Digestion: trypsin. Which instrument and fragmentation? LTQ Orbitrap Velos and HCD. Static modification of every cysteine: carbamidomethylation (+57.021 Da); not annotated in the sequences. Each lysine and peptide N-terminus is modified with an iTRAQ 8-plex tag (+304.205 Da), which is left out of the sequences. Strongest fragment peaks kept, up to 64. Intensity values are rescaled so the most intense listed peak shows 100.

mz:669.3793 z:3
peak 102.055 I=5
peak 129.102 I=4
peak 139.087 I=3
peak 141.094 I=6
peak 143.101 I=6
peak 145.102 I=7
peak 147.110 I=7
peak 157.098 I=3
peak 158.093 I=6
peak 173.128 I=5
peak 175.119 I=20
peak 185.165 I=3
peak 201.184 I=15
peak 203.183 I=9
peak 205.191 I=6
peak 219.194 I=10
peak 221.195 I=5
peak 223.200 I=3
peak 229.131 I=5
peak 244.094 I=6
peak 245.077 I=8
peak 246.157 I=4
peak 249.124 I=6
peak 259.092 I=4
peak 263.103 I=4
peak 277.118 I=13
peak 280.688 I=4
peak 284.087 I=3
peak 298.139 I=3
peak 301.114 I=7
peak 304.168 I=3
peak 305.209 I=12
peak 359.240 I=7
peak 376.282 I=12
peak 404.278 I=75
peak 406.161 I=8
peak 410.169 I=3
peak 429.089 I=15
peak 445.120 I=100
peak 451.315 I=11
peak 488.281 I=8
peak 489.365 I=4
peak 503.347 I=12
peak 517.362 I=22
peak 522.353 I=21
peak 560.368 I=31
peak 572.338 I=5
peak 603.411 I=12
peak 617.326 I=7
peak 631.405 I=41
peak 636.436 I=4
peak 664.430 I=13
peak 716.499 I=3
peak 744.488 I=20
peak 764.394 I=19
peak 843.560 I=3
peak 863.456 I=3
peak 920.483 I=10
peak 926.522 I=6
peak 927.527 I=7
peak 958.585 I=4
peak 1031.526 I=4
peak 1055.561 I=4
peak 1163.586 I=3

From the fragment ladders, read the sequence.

Neutral mass 2005.116 Da (precursor m/z 669.3793, 3+).

For the y series, read from the C-terminus and start from water plus a proton (19.018):
y1 175.119: +156.101 = R
y2 246.157: +71.038 = A
y3 359.240: +113.083 = L/I
y4 488.281: +129.041 = E
y5 617.326: +129.045 = E
y6 764.394: +147.068 = F
y7 863.456: +99.062 = V
y8 920.483: +57.027 = G
y10 1163.586: +243.103 = a gap that fits D + Q, or E + N, or G + W (order open)
Gap between the last y ion and the whole peptide (MH+): 842.54 = residues left unassigned

b-ion series, N-terminus onward, starting at 1.007 (a proton):
b1 404.278: +403.271 = V with the terminal +304.21
b2 503.347: +99.069 = V
b3 560.368: +57.021 = G
b4 631.405: +71.037 = A
b5 744.488: +113.083 = L/I
b6 843.560: +99.072 = V
b7 958.585: +115.025 = D

Joining the ladders at b 958.585 and y 920.483: 128.06 = Q

The peptide comes out as VVGALVDQGVFEELAR, calculated mass 2005.115 Da. The masses do not tell L from I, so that choice is not read from the ladders.

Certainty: almost certain
Assigned peaks: 404.28 = b1; 631.41 = b4; 560.37 = b3; 744.49 = b5; 175.12 = y1; 764.39 = y6; 277.12 = internal FE; 305.21 = whole tag; 503.35 = b2; 603.41 = a4; 376.28 = a1; 920.48 = y8; 406.16 = internal FEE; 488.28 = y4; 617.33 = y5; 301.11 = internal DQG; 359.24 = y3; 249.12 = internal FE-CO; 158.09 = y1-NH3; 244.09 = internal DQ; 102.06 = imm(E); 229.13 = y2-NH3; 1031.53 = y9-NH3; 259.09 = internal EE; 246.16 = y2; 958.59 = b7; 129.10 = internal VG-CO; 1163.59 = y10; 843.56 = b6; 716.50 = a5; 863.46 = y7; 157.10 = internal VG; 304.17 = internal GVF